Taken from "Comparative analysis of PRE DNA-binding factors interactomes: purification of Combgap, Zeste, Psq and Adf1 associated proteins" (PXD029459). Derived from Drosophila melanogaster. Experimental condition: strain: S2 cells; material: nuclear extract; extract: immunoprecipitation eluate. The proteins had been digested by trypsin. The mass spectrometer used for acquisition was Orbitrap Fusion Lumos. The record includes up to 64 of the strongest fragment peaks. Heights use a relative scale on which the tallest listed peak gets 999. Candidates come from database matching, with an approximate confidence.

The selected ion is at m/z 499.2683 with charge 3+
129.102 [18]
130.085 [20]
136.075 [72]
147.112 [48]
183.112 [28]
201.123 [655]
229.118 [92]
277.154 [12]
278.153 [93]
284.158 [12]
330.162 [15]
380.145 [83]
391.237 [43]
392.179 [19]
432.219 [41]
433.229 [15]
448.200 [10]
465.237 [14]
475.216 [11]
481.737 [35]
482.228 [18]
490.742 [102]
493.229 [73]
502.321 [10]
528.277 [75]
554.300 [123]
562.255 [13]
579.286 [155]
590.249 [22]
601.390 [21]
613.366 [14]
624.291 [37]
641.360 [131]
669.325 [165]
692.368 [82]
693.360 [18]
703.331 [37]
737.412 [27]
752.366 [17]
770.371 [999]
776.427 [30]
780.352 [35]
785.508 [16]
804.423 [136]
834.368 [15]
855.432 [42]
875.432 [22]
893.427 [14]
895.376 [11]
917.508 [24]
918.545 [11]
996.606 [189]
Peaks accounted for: 432.219 y(3) +QER, 579.286 y(4) +F, 692.368 y(5) +L, 855.432 y(6) +Y, 528.277 b(4), 641.360 b(5) +L, 804.423 b(6) +Y, 917.508 b(7) +L, 562.255 y(4)-NH3, 613.366 a(5), 776.427 a(6), 136.075 Imm-Y
Possible sequences:
* REIELYLFQER - confident
Modifications: none; Formula: C68H106N18O20; Explained intensity: 20%; Bonds covered: 5 of 10; From protein: Protein ref(2)P (ref(2)P, P14199); Measured neutral mass: 1494.783 Da; Residues whose order the peaks leave open: R1-E4, Q9-R11